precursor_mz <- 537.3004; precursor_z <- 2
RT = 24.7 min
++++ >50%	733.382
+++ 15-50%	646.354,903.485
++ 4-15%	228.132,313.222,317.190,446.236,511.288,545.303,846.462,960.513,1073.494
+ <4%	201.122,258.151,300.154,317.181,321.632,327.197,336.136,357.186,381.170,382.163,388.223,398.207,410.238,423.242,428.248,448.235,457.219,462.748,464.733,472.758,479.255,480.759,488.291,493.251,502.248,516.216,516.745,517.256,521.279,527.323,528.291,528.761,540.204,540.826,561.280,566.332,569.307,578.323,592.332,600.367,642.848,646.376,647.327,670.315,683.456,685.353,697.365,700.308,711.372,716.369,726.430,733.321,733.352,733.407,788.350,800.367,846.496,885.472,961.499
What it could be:
1) LGGISTVEAAR (confidence 99%)
Elemental formula: C45H80N14O16
Theoretical neutral mass: 1072.5877 Da
Error: -1.3 ppm
Explained intensity: 68%
Backbone bonds with an ion: 8 of 10
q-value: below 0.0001
Protein: DNA 3'-5' helicase (uvrD, A0A0H3C7U0)
Taxon: Caulobacter vibrioides
Precursor neutral mass: 1072.586 Da
Annotated peaks:
IS internal: 201.122
b3+: 228.132
VEA internal: 300.154
y3+: 317.190
b5-H2O+: 410.238
b5+: 428.248
y4+: 446.236
y10++: 480.759
b6-H2O+: 511.288
precursor-H2O++: 528.291
y5+: 545.303
y6+: 646.354
y7-NH3+: 716.369
y7+: 733.382
y8+: 846.462
y9-H2O+: 885.472
y9+: 903.485
y10+: 960.513

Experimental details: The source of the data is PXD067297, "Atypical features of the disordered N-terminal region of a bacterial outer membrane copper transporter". The sample was obtained from Caulobacter vibrioides NA1000. Sample conditions: strain: NA1000; medium: PYE. Proteolysis was carried out with trypsin. Instrument: timsTOF Pro.